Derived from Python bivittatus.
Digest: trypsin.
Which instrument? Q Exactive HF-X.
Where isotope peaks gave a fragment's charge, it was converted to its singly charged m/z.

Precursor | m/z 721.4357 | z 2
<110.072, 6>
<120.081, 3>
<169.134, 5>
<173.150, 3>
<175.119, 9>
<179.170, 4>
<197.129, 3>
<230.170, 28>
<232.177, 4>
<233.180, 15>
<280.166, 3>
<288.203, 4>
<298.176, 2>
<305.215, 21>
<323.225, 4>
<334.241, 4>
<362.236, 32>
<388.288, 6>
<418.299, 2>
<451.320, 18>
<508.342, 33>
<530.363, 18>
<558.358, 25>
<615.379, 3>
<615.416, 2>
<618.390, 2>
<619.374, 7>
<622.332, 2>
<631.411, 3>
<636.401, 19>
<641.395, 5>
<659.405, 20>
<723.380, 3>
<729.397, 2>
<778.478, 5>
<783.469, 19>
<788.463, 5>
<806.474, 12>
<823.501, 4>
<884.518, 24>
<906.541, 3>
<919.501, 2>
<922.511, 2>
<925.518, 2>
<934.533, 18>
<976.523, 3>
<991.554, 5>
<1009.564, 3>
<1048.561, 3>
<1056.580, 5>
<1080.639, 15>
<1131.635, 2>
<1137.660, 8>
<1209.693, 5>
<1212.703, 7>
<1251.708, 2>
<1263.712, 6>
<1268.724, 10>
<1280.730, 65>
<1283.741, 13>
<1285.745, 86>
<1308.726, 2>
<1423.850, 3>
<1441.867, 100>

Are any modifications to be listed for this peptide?
Yes. Modification entry: a TMTpro tag on the N-terminus and a TMTpro tag on K8.

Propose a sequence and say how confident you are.
#1 [TMTpro]-GPVTFQGK[TMTpro] (0.99)

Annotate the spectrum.
mz,ion
1441.867,parent
508.342,y2
362.236,b1
558.358,b3
884.518,y5
305.215,whole tag
659.405,b4
636.401,y3
783.469,y4
451.320,y1
530.363,a3
934.533,b6
1080.639,y7
806.474,b5
619.374,y3-NH3
778.478,a5
991.554,b7
641.395,b4-H2O
788.463,b5-H2O
334.241,a1
280.166,int. PVT-H2O
631.411,a4
120.081,immonium F
906.541,a6
298.176,int. PVT
618.390,y3-H2O

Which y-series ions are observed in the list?
y1, y2, y3, y4, y5 and y7.

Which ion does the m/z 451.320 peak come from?
Peak at m/z 451.320, assigned y1: the last residue (K), charge 1+.

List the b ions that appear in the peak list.
b1, b3, b4, b5, b6 and b7.